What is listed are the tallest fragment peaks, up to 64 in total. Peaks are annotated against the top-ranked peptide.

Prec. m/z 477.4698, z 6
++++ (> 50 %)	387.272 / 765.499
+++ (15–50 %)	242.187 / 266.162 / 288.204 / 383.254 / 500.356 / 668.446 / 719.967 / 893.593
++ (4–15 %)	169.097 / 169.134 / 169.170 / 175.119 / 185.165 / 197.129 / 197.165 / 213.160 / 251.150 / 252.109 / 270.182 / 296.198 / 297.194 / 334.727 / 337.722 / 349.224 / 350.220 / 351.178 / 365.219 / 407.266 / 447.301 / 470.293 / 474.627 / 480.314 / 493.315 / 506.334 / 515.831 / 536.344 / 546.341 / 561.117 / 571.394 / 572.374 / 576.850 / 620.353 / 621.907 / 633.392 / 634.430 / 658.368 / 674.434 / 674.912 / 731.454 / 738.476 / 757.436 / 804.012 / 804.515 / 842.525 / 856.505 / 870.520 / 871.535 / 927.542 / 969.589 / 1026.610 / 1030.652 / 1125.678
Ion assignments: y1 at 175.119, y2 at 288.204, y3 at 387.272, y4 at 500.356, y5 at 571.394, y6 at 668.446, y6++ at 334.727, y7 at 765.499, y7++ at 383.254, y8 at 893.593, y8++ at 447.301, y9 at 1030.652, y9++ at 515.831, y10++ at 572.374, y11++ at 621.907, y13++ at 719.967, y13+++ at 480.314, y15++ at 804.012, y15+++ at 536.344, b2 at 270.182, b5 at 620.353, b8 at 927.542, b9 at 1026.610, b10 at 1125.678, b13+++ at 474.627, b20+++ at 731.454, a2 at 242.187, PA internal at 169.097, PV-CO internal at 169.134, LV-CO internal at 185.165, PV internal at 197.129, LV internal at 213.160, LH internal at 251.150, NH internal at 252.109, HK internal at 266.162, PVV internal at 296.198, KPA internal at 297.194, VLH internal at 350.220, VNH internal at 351.178, PAPV internal at 365.219, PPLV internal at 407.266, PPLVV internal at 506.334, PVVLH internal at 546.341, PPLVVK internal at 634.430, PVVLHK internal at 674.434, y15++ M+1 at 804.515
Possible peptides: {"[Carbamidomethyl]-VLVNHPPLVVKPAPVVLHKPPAIVLR": "likely"}
Observed mass: 2858.775 Da

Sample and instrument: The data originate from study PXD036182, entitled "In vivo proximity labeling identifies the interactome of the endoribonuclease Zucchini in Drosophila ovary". The sample is from Drosophila melanogaster. Conditions of this sample: material: ovary; genotype: transgenic Zucchini-TurboID; treatment: bait: Zucchini-TurboID; extract: streptavidin-enriched biotinylated peptides. The peptides come from proteins digested with trypsin. Fragmentation by HCD; spectra measured on Orbitrap Eclipse.